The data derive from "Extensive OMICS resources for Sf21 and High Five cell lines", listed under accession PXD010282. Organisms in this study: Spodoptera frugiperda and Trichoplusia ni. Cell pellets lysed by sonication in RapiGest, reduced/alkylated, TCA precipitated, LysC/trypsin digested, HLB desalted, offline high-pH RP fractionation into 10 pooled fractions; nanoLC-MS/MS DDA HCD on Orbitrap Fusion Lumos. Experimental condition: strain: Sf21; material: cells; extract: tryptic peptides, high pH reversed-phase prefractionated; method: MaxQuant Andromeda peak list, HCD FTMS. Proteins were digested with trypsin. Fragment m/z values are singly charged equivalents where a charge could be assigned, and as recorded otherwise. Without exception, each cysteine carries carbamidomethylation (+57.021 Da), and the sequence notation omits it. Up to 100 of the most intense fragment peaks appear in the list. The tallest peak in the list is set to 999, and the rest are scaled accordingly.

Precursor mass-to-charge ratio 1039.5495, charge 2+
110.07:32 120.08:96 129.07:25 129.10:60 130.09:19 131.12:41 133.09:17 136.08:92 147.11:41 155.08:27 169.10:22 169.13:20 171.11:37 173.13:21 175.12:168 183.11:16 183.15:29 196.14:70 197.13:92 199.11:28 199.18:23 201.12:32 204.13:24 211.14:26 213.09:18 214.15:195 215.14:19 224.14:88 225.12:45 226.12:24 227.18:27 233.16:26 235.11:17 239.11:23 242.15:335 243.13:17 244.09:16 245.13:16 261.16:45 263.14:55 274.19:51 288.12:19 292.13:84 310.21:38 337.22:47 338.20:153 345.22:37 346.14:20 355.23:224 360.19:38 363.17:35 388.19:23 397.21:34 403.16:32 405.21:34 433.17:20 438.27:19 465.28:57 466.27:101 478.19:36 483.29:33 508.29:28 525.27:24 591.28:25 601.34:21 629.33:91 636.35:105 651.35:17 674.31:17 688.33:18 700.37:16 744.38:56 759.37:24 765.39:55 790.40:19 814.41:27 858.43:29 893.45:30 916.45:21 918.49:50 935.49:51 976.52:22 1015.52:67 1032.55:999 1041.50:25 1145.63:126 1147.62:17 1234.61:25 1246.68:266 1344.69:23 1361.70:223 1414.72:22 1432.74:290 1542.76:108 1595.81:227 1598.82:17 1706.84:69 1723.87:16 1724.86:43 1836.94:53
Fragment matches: 136.08 = immonium Y, 155.08 = int. PG, 171.11 = int. GL, 175.12 = y1, 183.15 = int. LP-CO, 197.13 = int. TL-H2O, 199.18 = int. LL-CO, 211.14 = int. LP, 214.15 = a2, 215.14 = int. TL, 224.14 = b2-H2O, 225.12 = b2-NH3, 227.18 = int. LL, 235.11 = int. YA, 242.15 = b2, 243.13 = int. LE, 274.19 = y2, 288.12 = int. ADT, 292.13 = int. QY, 337.22 = b3-H2O, 338.20 = b3-NH3, 345.22 = y3, 355.23 = b3, 363.17 = int. QYA, 397.21 = int. PGLE, 405.21 = int. LQY, 465.28 = b4-H2O, 466.27 = b4-NH3, 478.19 = int. QYAD, 483.29 = b4, 508.29 = y4, 525.27 = int. PGLEQ, 629.33 = b5-NH3, 636.35 = y5, 688.33 = int. PGLEQY, 700.37 = b6-NH3, 765.39 = y6, 814.41 = b7-H2O, 935.49 = y8, 1015.52 = y9-NH3, 1032.55 = y9, 1145.63 = y10, 1246.68 = y11, 1344.69 = y12-NH3, 1361.70 = y12, 1432.74 = y13, 1595.81 = y14, 1706.84 = y15-NH3, 1723.87 = y15, 1836.94 = y16
Putative peptide: QLLQYADTLPGLEQYAVR
Estimated probability: 99%
Alternatives: none
PTMs: none; Precursor mass error: +0.0 ppm; Share of listed intensity explained: 76%; Backbone bonds with an ion: 15 of 17; From protein: T-complex protein 1 subunit theta (LOC118276309, A0A2H1VHH7); Species: Spodoptera frugiperda